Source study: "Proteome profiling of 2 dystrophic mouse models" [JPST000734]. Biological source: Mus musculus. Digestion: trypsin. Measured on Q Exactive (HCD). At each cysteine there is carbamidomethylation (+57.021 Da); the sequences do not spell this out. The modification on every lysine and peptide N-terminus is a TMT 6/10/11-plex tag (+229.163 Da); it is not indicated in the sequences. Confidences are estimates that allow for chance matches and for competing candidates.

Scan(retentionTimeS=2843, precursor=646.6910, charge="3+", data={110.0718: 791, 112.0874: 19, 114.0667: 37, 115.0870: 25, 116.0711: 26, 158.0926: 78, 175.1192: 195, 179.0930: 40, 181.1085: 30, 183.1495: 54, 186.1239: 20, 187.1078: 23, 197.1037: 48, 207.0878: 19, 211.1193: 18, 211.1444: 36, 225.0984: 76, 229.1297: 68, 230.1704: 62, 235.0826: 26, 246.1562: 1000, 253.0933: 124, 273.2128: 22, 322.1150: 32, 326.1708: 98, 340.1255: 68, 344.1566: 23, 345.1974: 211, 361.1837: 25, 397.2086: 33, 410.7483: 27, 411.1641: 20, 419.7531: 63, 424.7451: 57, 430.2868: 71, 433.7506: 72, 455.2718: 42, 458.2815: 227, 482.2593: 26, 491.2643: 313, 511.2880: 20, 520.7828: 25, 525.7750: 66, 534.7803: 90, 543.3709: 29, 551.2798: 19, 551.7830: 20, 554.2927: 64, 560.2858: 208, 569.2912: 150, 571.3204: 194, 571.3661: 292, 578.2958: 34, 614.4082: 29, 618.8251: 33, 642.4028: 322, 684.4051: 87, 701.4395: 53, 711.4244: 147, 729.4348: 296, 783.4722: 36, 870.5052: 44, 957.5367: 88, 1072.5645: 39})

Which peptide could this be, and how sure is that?
DILASHDSSVIPLDAR
Reliability: 0.99
Runners-up: none found

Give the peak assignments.
y2 246.1562, Imm-H 110.0718, b4 642.4028, b7++ 491.2643, b5 729.4348, b3 571.3661, b2 458.2815, b1 345.1974, y1 175.1192, y5 571.3204, b9-H2O++ 569.2912, b5-H2O 711.4244, int HD 253.0933, int PLD 326.1708, b8++ 534.7803, y9 957.5367, y6 684.4051, y1-NH3 158.0926, int SH 225.0984, b6++ 433.7506, a2 430.2868, int SHD 340.1255, y2-NH3 229.1297, b8-H2O++ 525.7750, y5-NH3 554.2927, tag ion 230.1704, b6-H2O++ 424.7451, int IP-CO 183.1495, a5 701.4395, int SH-CO 197.1037, y8 870.5052, y10 1072.5645, int IP 211.1444, y7 783.4722, b9++ 578.2958, int PLDA 397.2086, b10-H2O++ 618.8251, int SHD-H2O 322.1150, a3 543.3709, a4 614.4082, b7-H2O++ 482.2593, y3 361.1837, int SV 187.1078, y3-NH3 344.1566, int ASHD 411.1641, Imm-R-NH3 112.0874, int SH-H2O 207.0878

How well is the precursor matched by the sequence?
The m/z should be 646.6880 in theory, so the error is +4.7 ppm.